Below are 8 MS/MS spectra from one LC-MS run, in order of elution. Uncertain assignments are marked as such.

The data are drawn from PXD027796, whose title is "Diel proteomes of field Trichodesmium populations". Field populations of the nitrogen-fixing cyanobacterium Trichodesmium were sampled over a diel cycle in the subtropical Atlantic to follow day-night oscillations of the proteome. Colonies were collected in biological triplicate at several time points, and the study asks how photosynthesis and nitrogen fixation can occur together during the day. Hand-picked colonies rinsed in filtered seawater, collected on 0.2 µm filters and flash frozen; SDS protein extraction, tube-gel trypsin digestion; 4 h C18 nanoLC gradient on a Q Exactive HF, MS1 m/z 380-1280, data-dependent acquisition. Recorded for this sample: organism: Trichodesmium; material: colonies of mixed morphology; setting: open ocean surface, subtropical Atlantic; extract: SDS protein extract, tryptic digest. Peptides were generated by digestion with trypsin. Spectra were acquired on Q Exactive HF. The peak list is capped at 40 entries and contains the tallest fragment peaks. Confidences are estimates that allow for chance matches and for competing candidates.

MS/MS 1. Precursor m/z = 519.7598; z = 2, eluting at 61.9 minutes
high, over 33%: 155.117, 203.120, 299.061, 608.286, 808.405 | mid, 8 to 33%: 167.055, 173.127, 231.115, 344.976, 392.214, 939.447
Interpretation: VMSLTDGTSK
Confidence: probable
Not ruled out: -
Calculated mass: 1037.5063 Da | Intensity explained: 57% | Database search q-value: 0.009
Matched peaks: y4 at 392.214, y6 at 608.286, y8 at 808.405, y9 at 939.447, b2 at 231.115, a2 at 203.120

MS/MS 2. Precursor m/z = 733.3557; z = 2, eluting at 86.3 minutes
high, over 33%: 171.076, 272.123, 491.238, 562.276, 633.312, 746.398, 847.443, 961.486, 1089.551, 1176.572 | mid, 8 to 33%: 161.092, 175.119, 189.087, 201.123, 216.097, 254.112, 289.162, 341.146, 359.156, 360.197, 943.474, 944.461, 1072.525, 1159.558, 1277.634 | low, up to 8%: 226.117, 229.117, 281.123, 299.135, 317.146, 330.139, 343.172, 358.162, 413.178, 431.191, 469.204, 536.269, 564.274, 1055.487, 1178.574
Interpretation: STTSQNTLAAMANR
Confidence: secure
Not ruled out: -
Calculated mass: 1464.6991 Da | Intensity explained: 91% | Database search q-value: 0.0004
Matched peaks: y1 at 175.119, y2 at 289.162, y3 at 360.197, y4 at 491.238, y5 at 562.276, y6 at 633.312, y7 at 746.398, y8 at 847.443, y9 at 961.486, y10 at 1089.551, y11 at 1176.572, y12 at 1277.634, b2 at 189.087, y3-NH3 at 343.172, y9-H2O at 943.474, y9-NH3 at 944.461, y10-NH3 at 1072.525, y10-H2O^2 at 536.269, b2-H2O at 171.076, b3-H2O at 272.123, b4-H2O at 359.156, a2 at 161.092, internal SQ at 216.097, internal TSQ-H2O at 299.135, internal TSQ at 317.146, internal SQN at 330.139, internal TSQN at 431.191

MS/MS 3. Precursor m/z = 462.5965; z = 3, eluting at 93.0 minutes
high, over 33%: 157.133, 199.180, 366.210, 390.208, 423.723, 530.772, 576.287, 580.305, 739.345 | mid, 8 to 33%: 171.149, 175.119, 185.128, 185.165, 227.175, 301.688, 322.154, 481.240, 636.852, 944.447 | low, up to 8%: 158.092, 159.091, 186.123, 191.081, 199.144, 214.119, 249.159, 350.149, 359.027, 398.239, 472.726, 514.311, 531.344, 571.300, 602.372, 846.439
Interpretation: ILVVDDEASIRR
Confidence: secure
Not ruled out: -
Calculated mass: 1384.7674 Da | Intensity explained: 61% | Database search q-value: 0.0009
Matched peaks: y1 at 175.119, y5 at 602.372, y5^2 at 301.688, y6^2 at 366.210, y7 at 846.439, y7^2 at 423.723, y8^2 at 481.240, y9^2 at 530.772, y10^2 at 580.305, y11^2 at 636.852, b2 at 227.175, y1-NH3 at 158.092, y4-NH3 at 514.311, y8-NH3 at 944.447, y8-NH3^2 at 472.726, y10-H2O^2 at 571.300, a2 at 199.180, internal VV-CO at 171.149, internal VV at 199.144

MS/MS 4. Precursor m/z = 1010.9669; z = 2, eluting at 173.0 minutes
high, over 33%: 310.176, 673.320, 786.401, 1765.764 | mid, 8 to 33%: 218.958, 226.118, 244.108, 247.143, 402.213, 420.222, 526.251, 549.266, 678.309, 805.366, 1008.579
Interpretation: GAKYEEEWNQLFSEYK
Confidence: probable
Not ruled out: -
Calculated mass: 2019.9214 Da | Intensity explained: 67% | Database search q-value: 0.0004
Matched peaks: y2 at 310.176, y4 at 526.251, y5 at 673.320, y6 at 786.401, b4 at 420.222, b5 at 549.266, b6 at 678.309, b4-H2O at 402.213

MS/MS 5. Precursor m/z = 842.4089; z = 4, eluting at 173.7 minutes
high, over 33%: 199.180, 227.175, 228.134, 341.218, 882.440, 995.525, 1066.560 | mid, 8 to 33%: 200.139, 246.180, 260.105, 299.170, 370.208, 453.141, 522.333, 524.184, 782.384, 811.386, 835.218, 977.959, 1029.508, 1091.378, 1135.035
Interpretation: LINLAAAEGHPSAVM[+15.9949]DM[+15.9949]SFANQALAC[+57.0215]EYLVK
Confidence: probable
Not ruled out: -
Calculated mass: 3365.6094 Da | Intensity explained: 84% | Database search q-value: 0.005
Matched peaks: y2 at 246.180, y4 at 522.333, y7 at 882.440, y8 at 995.525, y9 at 1066.560, b2 at 227.175, b3 at 341.218, a2 at 199.180, internal IN-CO at 200.139, internal IN at 228.134, internal NLA at 299.170, internal NLAA at 370.208, internal C[+57.0215]EY at 453.141, internal AC[+57.0215]EY at 524.184

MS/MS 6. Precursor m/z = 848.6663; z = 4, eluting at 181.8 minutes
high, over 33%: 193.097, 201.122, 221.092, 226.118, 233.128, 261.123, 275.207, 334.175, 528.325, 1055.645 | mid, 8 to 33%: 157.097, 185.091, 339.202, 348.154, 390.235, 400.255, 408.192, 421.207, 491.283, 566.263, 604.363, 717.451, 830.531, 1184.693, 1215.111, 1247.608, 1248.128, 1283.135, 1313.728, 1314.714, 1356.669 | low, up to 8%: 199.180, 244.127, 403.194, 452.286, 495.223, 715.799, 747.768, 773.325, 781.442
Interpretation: GYISPYFATDM[+15.9949]ERMEASLEEPQILITDKK
Confidence: uncertain
Not ruled out: GYISPYFATDMERM[+15.9949]EASLEEPQILITDKK (uncertain)
Localization is not certain.
Matched peaks under the best match: y2 at 275.207, y3 at 390.235, y4 at 491.283, y5 at 604.363, y6 at 717.451, y7 at 830.531, y9 at 1055.645, y9^2 at 528.325, y10 at 1184.693, y11 at 1313.728, b2 at 221.092, b3 at 334.175, b4 at 421.207, b4-H2O at 403.194, a2 at 193.097, internal SP-CO at 157.097, internal SP at 185.091, internal IS at 201.122, internal PQ at 226.118, internal PY-CO at 233.128, internal DK at 244.127, internal PY at 261.123, internal PQI at 339.202, internal SPY at 348.154, internal PYF at 408.192, internal PQIL at 452.286, internal SPYF at 495.223

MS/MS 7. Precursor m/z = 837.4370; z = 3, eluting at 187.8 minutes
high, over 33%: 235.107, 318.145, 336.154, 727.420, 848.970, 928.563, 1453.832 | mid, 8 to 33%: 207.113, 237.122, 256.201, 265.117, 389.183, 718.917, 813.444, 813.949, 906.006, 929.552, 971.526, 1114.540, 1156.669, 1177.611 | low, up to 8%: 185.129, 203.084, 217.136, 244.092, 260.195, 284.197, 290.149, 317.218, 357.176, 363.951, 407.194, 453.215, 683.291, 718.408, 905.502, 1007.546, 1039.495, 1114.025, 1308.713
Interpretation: YATYAMLAGDPSILDERVLNGLK
Confidence: probable
Not ruled out: -
Calculated mass: 2509.2887 Da | Intensity explained: 72% | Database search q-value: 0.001
Matched peaks: y2 at 260.195, y3 at 317.218, y8 at 928.563, y10 at 1156.669, y13 at 1453.832, y13^2 at 727.420, y15^2 at 813.444, y16^2 at 848.970, y17^2 at 905.502, b2 at 235.107, b3 at 336.154, y13-H2O^2 at 718.408, b3-H2O at 318.145, a2 at 207.113, internal LA at 185.129, internal AM at 203.084, internal TY-CO at 237.122, internal AGD at 244.092, internal TY at 265.117, internal LAGD at 357.176, internal ATYA at 407.194

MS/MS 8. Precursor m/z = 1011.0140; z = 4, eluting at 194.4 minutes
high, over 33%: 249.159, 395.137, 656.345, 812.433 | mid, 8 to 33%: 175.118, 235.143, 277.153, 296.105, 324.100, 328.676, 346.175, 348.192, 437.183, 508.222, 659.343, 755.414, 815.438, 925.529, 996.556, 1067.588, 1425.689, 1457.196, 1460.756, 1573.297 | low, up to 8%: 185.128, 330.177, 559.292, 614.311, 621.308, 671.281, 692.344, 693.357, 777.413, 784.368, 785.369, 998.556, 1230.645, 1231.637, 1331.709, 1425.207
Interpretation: YIC[+57.0215]YALLAGDASVLNDRC[+57.0215]LNGLKETYAALGVPAGNAAR
Confidence: probable
Not ruled out: -
Calculated mass: 4040.0248 Da | Intensity explained: 74% | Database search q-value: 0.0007
Matched peaks: y1 at 175.118, y6 at 559.292, y7 at 656.345, y7^2 at 328.676, y8 at 755.414, y9 at 812.433, y10 at 925.529, y11 at 996.556, y12 at 1067.588, y13 at 1230.645, y14 at 1331.709, y15 at 1460.756, b2 at 277.153, b3 at 437.183, b5 at 671.281, b6 at 784.368, a2 at 249.159, internal AL at 185.128, internal C[+57.0215]Y-CO at 296.105, internal C[+57.0215]Y at 324.100, internal YAL at 348.192, internal C[+57.0215]YA at 395.137, internal IC[+57.0215]YA at 508.222